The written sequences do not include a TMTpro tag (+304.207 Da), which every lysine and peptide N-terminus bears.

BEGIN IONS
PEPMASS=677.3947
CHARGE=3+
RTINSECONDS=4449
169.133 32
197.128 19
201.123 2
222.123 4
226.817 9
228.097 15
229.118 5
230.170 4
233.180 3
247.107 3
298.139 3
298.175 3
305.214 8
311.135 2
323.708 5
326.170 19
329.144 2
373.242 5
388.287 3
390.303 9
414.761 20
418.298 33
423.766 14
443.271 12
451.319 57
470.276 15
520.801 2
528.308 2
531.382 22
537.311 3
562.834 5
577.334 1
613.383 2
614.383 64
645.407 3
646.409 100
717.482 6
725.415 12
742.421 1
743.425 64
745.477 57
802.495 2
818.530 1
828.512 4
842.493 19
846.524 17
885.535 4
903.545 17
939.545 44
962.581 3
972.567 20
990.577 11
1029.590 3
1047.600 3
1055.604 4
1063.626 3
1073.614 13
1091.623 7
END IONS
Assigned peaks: int. PV-CO 169.133 | int. PV 197.128 | int. VT 201.123 | int. ID 229.118 | int. TPV 298.175 | cleaved tag 305.214 | int. PVE 326.170 | a1 390.303 | b1 418.298 | y1 451.319 | y5(2+) 470.276 | y6(2+) 520.801 | b2 531.382 | y2 614.383 | b3 646.409 | a4 717.482 | y3-H2O 725.415 | y3 743.425 | b4 745.477 | a5 818.530 | b5-H2O 828.512 | y4 842.493 | b5 846.524 | b6-H2O 885.535 | b6 903.545 | y5 939.545 | a7 962.581 | b7-H2O 972.567 | b7 990.577 | a8 1063.626 | b8-H2O 1073.614 | b8 1091.623
What it could be:
- IIDVTGSTPVEYK (confident)
Modifications: only the fixed ones; Molecular formula: C80[13C]14H154N16[15N]4O28; Monoisotopic mass: 2029.1593 Da; Precursor error: +1.5 ppm; Intensity explained: 84%; Cleavages seen: 12 of 12; From protein: DapD protein (dapD, Q6MM68); Position in protein: 206-218; Protein's organism: Bdellovibrio bacteriovorus; Residues the ladder does not order: none

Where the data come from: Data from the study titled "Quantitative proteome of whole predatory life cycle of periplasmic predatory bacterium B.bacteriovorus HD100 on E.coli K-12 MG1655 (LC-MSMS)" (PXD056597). The sample analysed here came from Bdellovibrio bacteriovorus HD100. Sample conditions: strain: HD100 and K-12 MG1655; material: cell pellet; genotype: wild type; medium: Ca/HEPES buffer. Enzymatic digestion was performed using trypsin. What were the spectra measured on? Orbitrap Fusion Lumos.